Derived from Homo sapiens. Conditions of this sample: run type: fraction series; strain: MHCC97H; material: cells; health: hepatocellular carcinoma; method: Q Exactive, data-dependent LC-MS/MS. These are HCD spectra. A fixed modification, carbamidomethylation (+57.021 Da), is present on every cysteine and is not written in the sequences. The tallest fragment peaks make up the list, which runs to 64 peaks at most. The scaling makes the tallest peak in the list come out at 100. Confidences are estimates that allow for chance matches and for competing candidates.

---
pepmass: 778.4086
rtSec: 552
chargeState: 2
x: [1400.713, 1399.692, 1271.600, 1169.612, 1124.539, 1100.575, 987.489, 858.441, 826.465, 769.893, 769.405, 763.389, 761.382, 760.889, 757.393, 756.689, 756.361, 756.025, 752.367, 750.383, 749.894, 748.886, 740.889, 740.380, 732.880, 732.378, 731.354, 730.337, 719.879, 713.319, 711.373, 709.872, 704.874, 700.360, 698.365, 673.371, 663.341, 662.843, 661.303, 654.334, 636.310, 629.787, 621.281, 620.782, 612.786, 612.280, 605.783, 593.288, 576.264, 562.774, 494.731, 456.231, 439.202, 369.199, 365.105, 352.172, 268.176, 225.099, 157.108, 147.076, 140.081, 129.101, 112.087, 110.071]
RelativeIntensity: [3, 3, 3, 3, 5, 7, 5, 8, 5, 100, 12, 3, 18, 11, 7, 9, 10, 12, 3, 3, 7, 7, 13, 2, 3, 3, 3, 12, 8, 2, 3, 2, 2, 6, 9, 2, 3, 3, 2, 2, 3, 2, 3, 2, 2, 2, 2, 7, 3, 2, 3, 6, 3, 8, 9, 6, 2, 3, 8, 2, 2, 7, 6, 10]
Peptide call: RKFHEKHHSHRG
Probability correct: 99%
PTMs: none | Calculated monoisotopic mass: 1554.8029 Da | Error: -0.1 ppm | Share of listed intensity explained: 62% | Protein match: Histatin-3 (HTN3, P15516) | Location: 31-42 | Taxon: Homo sapiens | Observed mass: 1554.803 Da | Residues whose order the peaks leave open: none
Assigned peaks:
110.071,immonium H
112.087,immonium R-NH3
225.099,internal-HS
268.176,b_2-NH3
352.172,y_3-NH3
369.199,y_3
439.202,y_4-NH3
456.231,y_4
562.774,y_9 2+
576.264,y_5-NH3
593.288,y_5
636.310,y_10 2+
654.334,b_10-NH3 2+
662.843,b_10 2+
663.341,b_10 2+ iso1
698.365,b_5
700.360,y_11 2+
713.319,y_6-NH3
730.337,y_6
732.378,b_11-NH3 2+
732.880,b_11-NH3 2+ iso1
740.889,b_11 2+
769.405,prec-H2O 2+
769.893,prec-NH3 2+
826.465,b_6
858.441,y_7
987.489,y_8
1100.575,b_8
1124.539,y_9
1169.612,b_9-H2O
1271.600,y_10
1399.692,y_11